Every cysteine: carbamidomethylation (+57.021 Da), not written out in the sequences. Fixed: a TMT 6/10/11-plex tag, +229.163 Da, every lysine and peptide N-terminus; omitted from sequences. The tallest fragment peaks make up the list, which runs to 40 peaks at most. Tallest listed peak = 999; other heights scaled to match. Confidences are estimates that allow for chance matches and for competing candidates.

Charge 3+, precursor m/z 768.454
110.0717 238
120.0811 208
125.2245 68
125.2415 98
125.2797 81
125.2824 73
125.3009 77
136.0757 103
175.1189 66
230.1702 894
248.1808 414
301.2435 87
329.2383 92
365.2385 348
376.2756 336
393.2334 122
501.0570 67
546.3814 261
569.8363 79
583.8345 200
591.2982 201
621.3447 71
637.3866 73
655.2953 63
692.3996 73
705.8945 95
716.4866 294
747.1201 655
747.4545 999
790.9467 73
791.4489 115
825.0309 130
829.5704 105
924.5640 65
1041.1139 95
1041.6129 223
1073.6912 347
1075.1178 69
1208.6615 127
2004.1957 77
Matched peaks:
- y1, 376.2756
- y3, 546.3814
- y5, 716.4866
- y6, 829.5704
- y8, 1073.6912
- y11(2+), 825.0309
- b1, 393.2334
- b3, 655.2953
- b3-CH4SO, 591.2982
- a1, 365.2385
- precursor-CH4SO(3+), 747.1201
- imm(F), 120.0811
- imm(Y), 136.0757
- cleaved tag, 230.1702
- precursor-CH4SO(3+) isotope, 747.4545
Peptide call: YM[Oxidation]DAFKPFLGIGLK
Estimated confidence: very high
Modified residues: oxidation on M2
Chemical formula: C102[13C]12H178N19[15N]3O25S
Intensity explained: 64%
Backbone bonds with an ion: 7 of 13
Precursor neutral mass: 2302.340 Da
Residues the ladder does not order: M2-D3, A4-K6, P7-F8, G10-I11, G12-L13

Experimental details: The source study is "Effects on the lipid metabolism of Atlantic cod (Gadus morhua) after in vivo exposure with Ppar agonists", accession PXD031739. Taxonomy: Gadus morhua. Protein cleavage by trypsin. Run on Q Exactive, fragmented with HCD.